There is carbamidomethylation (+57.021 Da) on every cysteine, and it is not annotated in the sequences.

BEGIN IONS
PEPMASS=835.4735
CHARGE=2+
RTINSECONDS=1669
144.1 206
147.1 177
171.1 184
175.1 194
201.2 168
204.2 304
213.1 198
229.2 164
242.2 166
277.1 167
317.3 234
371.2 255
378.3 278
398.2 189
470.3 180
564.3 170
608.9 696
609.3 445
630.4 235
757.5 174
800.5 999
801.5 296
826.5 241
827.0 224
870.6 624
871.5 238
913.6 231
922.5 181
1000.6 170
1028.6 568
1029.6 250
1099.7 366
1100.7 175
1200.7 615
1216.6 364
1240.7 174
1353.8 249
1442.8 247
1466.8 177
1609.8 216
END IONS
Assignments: y1 147.1, y2 204.2, y3 317.3, b4 470.3, b7 757.5, y8 800.5, y8 isotope 801.5, p-H2O^2+ 826.5, b8 870.6, b8 isotope 871.5, y9 913.6, y11 1099.7, y11 isotope 1100.7, y12 1200.7, b12 1240.7, b13 1353.8, y14 1442.8, b14 1466.8
Matches: {"KVEITGEIPGSEIIGK": 0.99}
Mass error: +1.6 ppm
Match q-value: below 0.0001
Protein: Leucine--tRNA ligase (leuS, A9A564)
Precursor neutral mass: 1668.932 Da

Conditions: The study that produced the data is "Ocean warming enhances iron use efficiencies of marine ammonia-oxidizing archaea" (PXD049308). The sample analysed here came from Nitrosopumilus maritimus SCM1. Sample details: strain: SCM1; material: whole cells; medium: trace metal clean medium with 1 mM ammonia. Digestion was done with trypsin. For these measurements the instrument was Orbitrap Fusion. Fragment masses are of low resolution, good to about 0.5 m/z.